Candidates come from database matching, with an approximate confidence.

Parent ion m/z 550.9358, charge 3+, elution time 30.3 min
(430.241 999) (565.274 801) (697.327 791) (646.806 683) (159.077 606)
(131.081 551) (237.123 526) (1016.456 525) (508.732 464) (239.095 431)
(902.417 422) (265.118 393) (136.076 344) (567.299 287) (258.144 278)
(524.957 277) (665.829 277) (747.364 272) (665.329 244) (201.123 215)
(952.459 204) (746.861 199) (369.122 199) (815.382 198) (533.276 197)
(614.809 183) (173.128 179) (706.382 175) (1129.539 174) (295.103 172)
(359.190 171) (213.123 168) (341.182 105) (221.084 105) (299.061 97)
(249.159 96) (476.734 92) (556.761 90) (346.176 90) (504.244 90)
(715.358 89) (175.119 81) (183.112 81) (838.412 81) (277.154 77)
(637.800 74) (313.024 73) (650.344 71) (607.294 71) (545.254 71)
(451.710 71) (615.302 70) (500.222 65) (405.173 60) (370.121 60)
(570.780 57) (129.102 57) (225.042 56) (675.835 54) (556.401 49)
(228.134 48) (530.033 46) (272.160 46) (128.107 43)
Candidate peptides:
  SAVTYLNSTM(ox)HPGTR, near certain, 99%
Modified residues: oxidation on M10
Chemical formula: C69H111N21O24S
Calculated mass: 1649.7832 Da
Error: +1.5 ppm
Backbone bonds with an ion: 10 of 14
Protein match: PHD finger protein 21A (PHF21A, Q96BD5)
Position in protein: 412-426
Organism: Homo sapiens
Explained peaks:
430.241	y4
565.274	y10^2
697.327	y12^2
646.806	y11^2
159.077	b2
131.081	a2
237.123	internal TY-CO
1016.456	y9
508.732	y9^2
902.417	y8
265.118	internal TY
136.076	imm. Y
567.299	y5
258.144	b3
665.829	y12-CH4SO^2 13C
747.364	y13^2 13C
665.329	y12-CH4SO^2
201.123	internal VT
952.459	y9-CH4SO
746.861	y13^2
815.382	y7
533.276	y10-CH4SO^2
614.809	y11-CH4SO^2
173.128	internal VT-CO
1129.539	y10
359.190	b4
341.182	b4-H2O
249.159	internal YL-CO
476.734	y9-CH4SO^2
556.761	y10-NH3^2
504.244	b5-H2O
175.119	y1
183.112	internal VT-H2O
838.412	y8-CH4SO
277.154	internal YL
637.800	y11-H2O^2
545.254	parent-NH3^3
451.710	y8^2
500.222	y9-NH3^2
228.134	internal LN
272.160	internal AVT

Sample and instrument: Taxon: Homo sapiens. Digestion enzyme: trypsin. The fragments were produced by HCD.